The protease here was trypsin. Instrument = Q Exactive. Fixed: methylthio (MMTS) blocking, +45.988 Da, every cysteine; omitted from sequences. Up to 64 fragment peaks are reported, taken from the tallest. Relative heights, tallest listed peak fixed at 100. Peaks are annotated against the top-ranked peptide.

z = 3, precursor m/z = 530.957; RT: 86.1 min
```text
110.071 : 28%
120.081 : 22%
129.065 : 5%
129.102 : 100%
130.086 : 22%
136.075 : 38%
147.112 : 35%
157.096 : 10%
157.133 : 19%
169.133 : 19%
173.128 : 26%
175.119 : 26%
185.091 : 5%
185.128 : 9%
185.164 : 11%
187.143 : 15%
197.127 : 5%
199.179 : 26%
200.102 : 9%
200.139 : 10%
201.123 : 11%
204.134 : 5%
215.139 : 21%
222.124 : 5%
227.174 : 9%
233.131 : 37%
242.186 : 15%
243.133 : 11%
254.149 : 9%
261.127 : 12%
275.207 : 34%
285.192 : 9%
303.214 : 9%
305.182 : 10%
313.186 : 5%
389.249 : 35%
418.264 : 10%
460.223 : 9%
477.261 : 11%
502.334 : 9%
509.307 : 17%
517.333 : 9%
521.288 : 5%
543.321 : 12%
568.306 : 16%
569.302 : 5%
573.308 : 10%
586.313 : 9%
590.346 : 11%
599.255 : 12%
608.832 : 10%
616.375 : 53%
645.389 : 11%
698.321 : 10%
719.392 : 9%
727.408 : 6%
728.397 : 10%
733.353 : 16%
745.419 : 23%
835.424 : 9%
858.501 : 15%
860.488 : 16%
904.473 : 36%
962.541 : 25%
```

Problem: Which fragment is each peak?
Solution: {"175.119": "y1", "389.249": "y3", "502.334": "y4", "616.375": "y5", "745.419": "y6", "858.501": "y7", "242.186": "b2", "586.313": "b5", "733.353": "b6", "727.408": "y6-H2O", "728.397": "y6-NH3", "568.306": "b5-H2O"}

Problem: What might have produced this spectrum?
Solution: {"KIENTM(+15.99)LENITLR": "confident"}

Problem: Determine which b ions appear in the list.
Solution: b2, b5 and b6.

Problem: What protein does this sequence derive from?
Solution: DNA-directed RNA polymerase II subunit RPB1 (RPO21, P04050), residues 1262 to 1274.

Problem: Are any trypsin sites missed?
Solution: 1 missed: after K1.

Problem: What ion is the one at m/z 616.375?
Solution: Peak at m/z 616.375, assigned y5: the last 5 residues (NITLR), charge 1+.